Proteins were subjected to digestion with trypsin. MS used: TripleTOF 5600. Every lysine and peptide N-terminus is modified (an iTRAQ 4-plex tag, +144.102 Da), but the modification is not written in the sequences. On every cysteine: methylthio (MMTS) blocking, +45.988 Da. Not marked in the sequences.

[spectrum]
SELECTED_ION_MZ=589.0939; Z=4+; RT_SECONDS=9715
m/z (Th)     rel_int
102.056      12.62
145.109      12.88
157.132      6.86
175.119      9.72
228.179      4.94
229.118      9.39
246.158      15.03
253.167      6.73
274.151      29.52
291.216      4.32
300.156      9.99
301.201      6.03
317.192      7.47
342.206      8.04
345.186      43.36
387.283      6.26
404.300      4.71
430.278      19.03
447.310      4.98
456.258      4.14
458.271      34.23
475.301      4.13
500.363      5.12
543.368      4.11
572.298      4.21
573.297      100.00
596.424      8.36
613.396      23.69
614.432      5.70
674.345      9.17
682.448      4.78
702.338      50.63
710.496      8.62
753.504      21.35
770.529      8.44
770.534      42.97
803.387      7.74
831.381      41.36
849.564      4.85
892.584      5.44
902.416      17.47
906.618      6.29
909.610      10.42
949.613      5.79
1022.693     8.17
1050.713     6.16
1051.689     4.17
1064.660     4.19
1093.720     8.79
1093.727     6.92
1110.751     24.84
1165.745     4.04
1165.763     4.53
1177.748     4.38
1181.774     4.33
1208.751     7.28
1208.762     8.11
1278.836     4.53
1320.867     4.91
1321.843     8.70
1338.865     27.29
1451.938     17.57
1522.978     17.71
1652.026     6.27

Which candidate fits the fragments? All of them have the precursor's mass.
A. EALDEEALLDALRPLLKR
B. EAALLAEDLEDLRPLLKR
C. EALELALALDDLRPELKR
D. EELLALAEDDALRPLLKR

A.

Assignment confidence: 99%
Interpreted peaks: 175.12 is y1 | 447.31 is y2 | 770.53 is y5 | 1110.75 is y8 | 613.40 is y9++ | 1338.87 is y10 | 1451.94 is y11 | 1522.98 is y12 | 1652.03 is y13 | 274.15 is b1 | 345.19 is b2 | 458.27 is b3 | 573.30 is b4 | 702.34 is b5 | 831.38 is b6 | 902.42 is b7 | 543.37 is y3-NH3 | 753.50 is y5-NH3 | 909.61 is y6-NH3 | 1022.69 is y7-NH3 | 1093.73 is y8-NH3 | 1208.76 is y9-NH3 | 1320.87 is y10-H2O | 1321.84 is y10-NH3 | 246.16 is a1 | 317.19 is a2 | 430.28 is a3 | 674.35 is a5 | 803.39 is a6 | 229.12 is internal LD | 300.16 is internal ALD | 596.42 is internal PLLK | 102.06 is imm E | 145.11 is cleaved tag